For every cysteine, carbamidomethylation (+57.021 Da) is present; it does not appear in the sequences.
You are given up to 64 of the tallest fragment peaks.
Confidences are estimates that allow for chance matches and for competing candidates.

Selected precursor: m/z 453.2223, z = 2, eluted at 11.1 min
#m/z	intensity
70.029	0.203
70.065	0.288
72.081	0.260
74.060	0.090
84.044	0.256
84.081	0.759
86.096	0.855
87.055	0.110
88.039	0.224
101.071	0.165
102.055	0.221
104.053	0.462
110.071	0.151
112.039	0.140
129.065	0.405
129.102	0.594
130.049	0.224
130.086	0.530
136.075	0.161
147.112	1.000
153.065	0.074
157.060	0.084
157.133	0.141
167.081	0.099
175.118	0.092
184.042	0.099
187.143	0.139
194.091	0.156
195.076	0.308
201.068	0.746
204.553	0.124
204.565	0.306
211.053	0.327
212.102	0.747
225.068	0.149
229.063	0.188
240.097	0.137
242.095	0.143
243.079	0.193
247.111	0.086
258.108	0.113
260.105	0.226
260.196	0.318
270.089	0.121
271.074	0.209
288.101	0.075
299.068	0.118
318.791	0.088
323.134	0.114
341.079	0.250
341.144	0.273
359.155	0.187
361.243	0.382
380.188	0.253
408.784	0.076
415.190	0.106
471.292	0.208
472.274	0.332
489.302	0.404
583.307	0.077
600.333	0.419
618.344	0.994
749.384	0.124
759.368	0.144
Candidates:
1. (+42.01)-NMEQTIK 85%
Modified residues: acetylation on the N-terminus; Molecular formula: C37H64N10O14S; Calculated mass: 904.4324 Da; Precursor error: -2.6 ppm; Share of listed intensity explained: 59%; Bonds covered: 6 of 6; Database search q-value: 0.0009; Order not shown by the fragments: none
Annotation: 147.112 y1 +K | 260.196 y2 +I | 361.243 y3 +T | 489.302 y4 +Q | 618.344 y5 +E | 749.384 y6 +M | 157.060 b1 +(+42.01)-N | 288.101 b2 +M | 129.102 y1-18 | 130.086 y1-17 | 471.292 y4-18 | 472.274 y4-17 | 600.333 y5-18 | 270.089 b2-18 | 271.074 b2-17 | 129.065 a1 | 260.105 a2 | 240.097 internal EQ-18 | 258.108 internal EQ | 341.144 internal EQT-18 | 359.155 internal EQT | 74.060 T immonium | 84.044 E-18 immonium | 84.081 K-17 immonium | 86.096 L/I immonium | 87.055 N immonium | 101.071 Q immonium | 102.055 E immonium | 104.053 M immonium

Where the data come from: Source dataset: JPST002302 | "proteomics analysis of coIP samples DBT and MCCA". Derived from Mus musculus. Sample details: genotype: wild type; treatment: anti-DBT antibody pull-down. Proteolysis was carried out with trypsin. The fragmentation method was HCD, and the measurements were made on Q Exactive.